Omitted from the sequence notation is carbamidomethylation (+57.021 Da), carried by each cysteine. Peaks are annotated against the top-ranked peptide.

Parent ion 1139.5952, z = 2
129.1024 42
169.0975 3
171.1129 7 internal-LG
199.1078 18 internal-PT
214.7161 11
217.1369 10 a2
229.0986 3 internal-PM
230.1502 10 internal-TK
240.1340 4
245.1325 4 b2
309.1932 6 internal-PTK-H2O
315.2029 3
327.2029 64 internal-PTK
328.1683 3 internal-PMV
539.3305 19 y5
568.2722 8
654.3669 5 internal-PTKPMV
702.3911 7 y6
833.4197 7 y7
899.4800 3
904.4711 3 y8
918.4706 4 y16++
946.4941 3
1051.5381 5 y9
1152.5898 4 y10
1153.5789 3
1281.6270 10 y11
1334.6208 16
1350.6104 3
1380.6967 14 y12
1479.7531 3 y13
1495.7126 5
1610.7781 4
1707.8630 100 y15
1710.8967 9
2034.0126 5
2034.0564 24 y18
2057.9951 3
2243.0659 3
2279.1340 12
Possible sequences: {"MIPTKPMVVETFAMYPPLGR": "99%"}
Modified residues: none; Elemental formula: C105H168N24O26S3; Calculated mass: 2277.1724 Da; Precursor error: +1.5 ppm; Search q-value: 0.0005; Protein match: Elongation factor 1-alpha (LOC104581282, I1GMP2); Species: Brachypodium distachyon; Observed mass: 2277.176 Da; Stretches of unproven order: M1-I2, P3-T4, P6-M7, P16-R20

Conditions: The sample comes from Brachypodium distachyon. Conditions of this sample: material: leaf; health: healthy; extract: co-immunoprecipitation eluate, in-gel trypsin digest. For digestion, trypsin was used. MS instrument: Q Exactive HF. Multiply charged fragments may be listed at their singly charged m/z, since the data were charge-deconvoluted.